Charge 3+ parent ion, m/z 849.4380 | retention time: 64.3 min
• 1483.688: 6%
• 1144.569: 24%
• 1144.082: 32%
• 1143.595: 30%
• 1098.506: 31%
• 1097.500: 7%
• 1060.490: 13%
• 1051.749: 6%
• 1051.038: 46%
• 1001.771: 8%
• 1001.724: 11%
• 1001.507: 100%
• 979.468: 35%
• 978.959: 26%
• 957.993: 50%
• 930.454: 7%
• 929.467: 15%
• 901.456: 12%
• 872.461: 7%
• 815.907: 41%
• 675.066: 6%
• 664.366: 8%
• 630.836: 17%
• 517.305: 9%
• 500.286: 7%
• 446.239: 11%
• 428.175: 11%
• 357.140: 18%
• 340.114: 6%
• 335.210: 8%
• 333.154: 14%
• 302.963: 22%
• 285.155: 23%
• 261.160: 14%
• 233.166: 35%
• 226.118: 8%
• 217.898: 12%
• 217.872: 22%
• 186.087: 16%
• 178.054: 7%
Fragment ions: y11^2 630.836, y15^2 815.907, y16^2 872.461, y18^2 929.467, y19^2 957.993, y20^2 1001.507, y21^2 1051.038, y23^2 1143.595, b2 261.160, b4 446.239, a2 233.166, internal-GQ 186.087, internal-GQV 285.155, internal-FGQ 333.154
Candidate peptides:
1) LFGQVSGGGLPTGDYASEIAPTRPR (prob. 0.90)
Modified residues: none | Formula: C112H176N32O36 | Theoretical neutral mass: 2545.2925 Da | Error: -0.1 ppm | Matched intensity: 54% | Order not fixed by the main ion series: L1-F2, G3-Q4, P11-D14, Y15-R25

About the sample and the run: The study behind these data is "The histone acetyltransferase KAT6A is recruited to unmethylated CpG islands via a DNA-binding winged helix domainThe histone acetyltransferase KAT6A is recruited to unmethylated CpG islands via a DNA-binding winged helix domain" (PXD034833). Sample species: Homo sapiens. Recorded for this sample: strain: HEK293; material: cells; extract: FLAG immunoprecipitation. Protein digestion was performed with trypsin. Instrument used: Q Exactive HF. Fragmentation used: HCD.